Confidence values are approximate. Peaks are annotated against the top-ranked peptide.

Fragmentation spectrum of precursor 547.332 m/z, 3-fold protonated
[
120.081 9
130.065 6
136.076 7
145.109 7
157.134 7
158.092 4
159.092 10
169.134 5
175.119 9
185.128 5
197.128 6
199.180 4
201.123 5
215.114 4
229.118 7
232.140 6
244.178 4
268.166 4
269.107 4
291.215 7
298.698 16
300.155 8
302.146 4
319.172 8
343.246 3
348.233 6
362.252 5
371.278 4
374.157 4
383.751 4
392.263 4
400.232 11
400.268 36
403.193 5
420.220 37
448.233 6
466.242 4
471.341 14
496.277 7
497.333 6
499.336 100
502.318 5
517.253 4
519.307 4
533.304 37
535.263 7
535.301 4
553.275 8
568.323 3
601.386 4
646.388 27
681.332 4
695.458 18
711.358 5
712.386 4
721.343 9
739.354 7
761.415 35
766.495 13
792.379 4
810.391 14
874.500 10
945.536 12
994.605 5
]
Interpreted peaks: 175.12 = y1, 232.14 = y2, 319.17 = y3, 420.22 = y4, 533.30 = y5, 646.39 = y6, 761.42 = y7, 874.50 = y8, 945.54 = y9, 244.18 = b1, 343.25 = b2, 400.27 = b3, 499.34 = b4, 695.46 = b6, 766.50 = b7, 994.61 = b9, 158.09 = y1-NH3, 215.11 = y2-NH3, 302.15 = y3-NH3, 403.19 = y4-NH3, 471.34 = a4, 157.13 = int(AL-CO), 169.13 = int(VP-CO), 185.13 = int(AL), 197.13 = int(VP), 201.12 = int(LD-CO), 229.12 = int(LD), 268.17 = int(PVA), 300.16 = int(ALD), 496.28 = int(PVALD), 145.11 = intact tag
Top hit: (+144.10)-VVGVPVALDLITSGR, probability 0.99
Calculated monoisotopic mass: 1638.9790 Da; Intensity explained: 70%; Bonds covered: 13 of 14; Protein: Peroxisomal bifunctional enzyme (Ehhadh, Q9DBM2); Neutral mass: 1638.974 Da; Order taken from the database: P5-V6

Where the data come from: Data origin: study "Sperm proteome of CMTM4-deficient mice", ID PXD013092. Origin (species): Mus musculus. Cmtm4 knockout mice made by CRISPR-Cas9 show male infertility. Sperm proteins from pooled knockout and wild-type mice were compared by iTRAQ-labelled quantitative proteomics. Protease for the digest: trypsin. Measured on Q Exactive.